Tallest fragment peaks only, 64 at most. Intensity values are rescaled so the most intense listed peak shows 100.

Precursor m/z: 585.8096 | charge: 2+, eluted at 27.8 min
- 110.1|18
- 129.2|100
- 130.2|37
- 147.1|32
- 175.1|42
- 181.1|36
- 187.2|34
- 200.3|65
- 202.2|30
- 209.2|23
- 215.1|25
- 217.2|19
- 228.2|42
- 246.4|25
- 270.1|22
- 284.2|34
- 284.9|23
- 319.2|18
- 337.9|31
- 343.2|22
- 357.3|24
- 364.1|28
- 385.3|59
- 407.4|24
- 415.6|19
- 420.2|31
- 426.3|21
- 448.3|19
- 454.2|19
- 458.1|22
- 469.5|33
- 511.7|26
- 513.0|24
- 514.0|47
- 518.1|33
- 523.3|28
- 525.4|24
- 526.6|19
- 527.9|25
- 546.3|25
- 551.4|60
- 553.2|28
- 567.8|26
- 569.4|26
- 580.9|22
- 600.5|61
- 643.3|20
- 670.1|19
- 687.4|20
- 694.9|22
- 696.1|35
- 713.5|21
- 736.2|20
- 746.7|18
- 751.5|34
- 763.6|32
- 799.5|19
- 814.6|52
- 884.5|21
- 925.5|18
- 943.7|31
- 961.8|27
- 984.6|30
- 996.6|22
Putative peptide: NLETLSQTHK - confident, 99%
Formula: C49H83N15O18 | Error: +0.5 ppm | Intensity explained: 32% | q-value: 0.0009
Matched peaks:
- 110.1|18 H immonium
- 129.2|100 y1-H2O+
- 130.2|37 ?
- 147.1|32 y1+
- 175.1|42 ?
- 181.1|36 ?
- 187.2|34 ?
- 200.3|65 a2+
- 202.2|30 ?
- 209.2|23 ?
- 215.1|25 ?
- 217.2|19 ?
- 228.2|42 b2+
- 246.4|25 ?
- 270.1|22 ?
- 284.2|34 y2+
- 284.9|23 ?
- 319.2|18 ?
- 337.9|31 ?
- 343.2|22 ?
- 357.3|24 b3+
- 364.1|28 ?
- 385.3|59 y3+
- 407.4|24 ?
- 415.6|19 ?
- 420.2|31 ?
- 426.3|21 ?
- 448.3|19 ?
- 454.2|19 ?
- 458.1|22 ?
- 469.5|33 ?
- 511.7|26 ?
- 513.0|24 b9++
- 514.0|47 ?
- 518.1|33 ?
- 523.3|28 ?
- 525.4|24 ?
- 526.6|19 ?
- 527.9|25 ?
- 546.3|25 ?
- 551.4|60 ?
- 553.2|28 ?
- 567.8|26 ?
- 569.4|26 ?
- 580.9|22 ?
- 600.5|61 y5+
- 643.3|20 ?
- 670.1|19 ?
- 687.4|20 ?
- 694.9|22 ?
- 696.1|35 ?
- 713.5|21 y6+
- 736.2|20 ?
- 746.7|18 ?
- 751.5|34 ?
- 763.6|32 ?
- 799.5|19 ?
- 814.6|52 y7+
- 884.5|21 ?
- 925.5|18 y8-H2O+
- 943.7|31 y8+
- 961.8|27 ?
- 984.6|30 ?
- 996.6|22 a9+

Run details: Proteins were proteolysed with trypsin. Peptide fragmentation: HCD. The fragment scans are low resolution (about ±0.5 m/z).